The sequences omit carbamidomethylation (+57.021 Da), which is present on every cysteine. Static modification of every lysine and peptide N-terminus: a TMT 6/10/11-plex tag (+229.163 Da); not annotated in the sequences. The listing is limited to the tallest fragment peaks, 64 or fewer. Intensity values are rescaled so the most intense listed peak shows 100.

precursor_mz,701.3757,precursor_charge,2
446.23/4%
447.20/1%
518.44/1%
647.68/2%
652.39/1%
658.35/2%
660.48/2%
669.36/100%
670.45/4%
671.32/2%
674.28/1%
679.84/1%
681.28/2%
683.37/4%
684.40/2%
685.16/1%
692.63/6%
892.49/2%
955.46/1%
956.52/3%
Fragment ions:
b2: 446.23
y4: 681.28
b6: 955.46
y6: 956.52
Sequences that fit:
  TDM(+15.99)QYAAK: 90%
PTMs: oxidation on M3
Molecular formula: C55[13C]8H102N12[15N]2O19S
Monoisotopic mass: 1400.7375 Da
Intensity explained: 7%
Bonds covered: 3 of 7
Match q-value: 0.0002
Species: Homo sapiens
Residues the ladder does not order: T1-D2, M3-Q4, Y5-A6, A7-K8

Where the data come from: Material from Homo sapiens was analysed. Sample conditions: fraction: 17. Proteins were proteolysed with trypsin. How were the spectra acquired? On Orbitrap Fusion Lumos, using CID. Expect fragment mass errors of up to 0.5 m/z.